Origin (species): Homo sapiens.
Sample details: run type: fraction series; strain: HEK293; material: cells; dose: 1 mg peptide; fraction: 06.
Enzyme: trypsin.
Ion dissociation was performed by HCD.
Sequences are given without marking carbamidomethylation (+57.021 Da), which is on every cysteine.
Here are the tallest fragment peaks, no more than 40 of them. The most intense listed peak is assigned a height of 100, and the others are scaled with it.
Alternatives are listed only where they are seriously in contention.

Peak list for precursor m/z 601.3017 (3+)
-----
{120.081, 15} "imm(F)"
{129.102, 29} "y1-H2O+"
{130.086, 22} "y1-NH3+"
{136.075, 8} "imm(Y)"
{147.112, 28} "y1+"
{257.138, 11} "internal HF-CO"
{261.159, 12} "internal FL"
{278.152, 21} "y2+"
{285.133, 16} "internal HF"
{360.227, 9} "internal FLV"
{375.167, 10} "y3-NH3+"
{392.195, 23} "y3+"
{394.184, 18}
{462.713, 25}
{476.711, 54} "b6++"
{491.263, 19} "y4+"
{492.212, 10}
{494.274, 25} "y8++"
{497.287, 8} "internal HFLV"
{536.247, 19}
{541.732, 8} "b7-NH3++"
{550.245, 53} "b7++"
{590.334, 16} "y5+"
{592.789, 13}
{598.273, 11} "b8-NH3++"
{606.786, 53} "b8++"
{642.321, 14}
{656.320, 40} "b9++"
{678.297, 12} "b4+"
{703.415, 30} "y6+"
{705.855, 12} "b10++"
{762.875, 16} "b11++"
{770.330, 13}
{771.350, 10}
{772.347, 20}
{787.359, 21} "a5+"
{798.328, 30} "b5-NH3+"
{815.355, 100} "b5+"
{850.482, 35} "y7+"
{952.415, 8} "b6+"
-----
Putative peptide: [+43.0058]-YREWHHFLVVNMK (confidence 0.99)
PTMs: carbamylation on the N-terminus
Formula: C84H120N24O19S
Theoretical neutral mass: 1800.8882 Da
Mass error: -2.7 ppm
Share of listed intensity explained: 84%
Bond coverage: 9 of 12
Taxon: Homo sapiens
Order not fixed by the main ion series: Y1-W4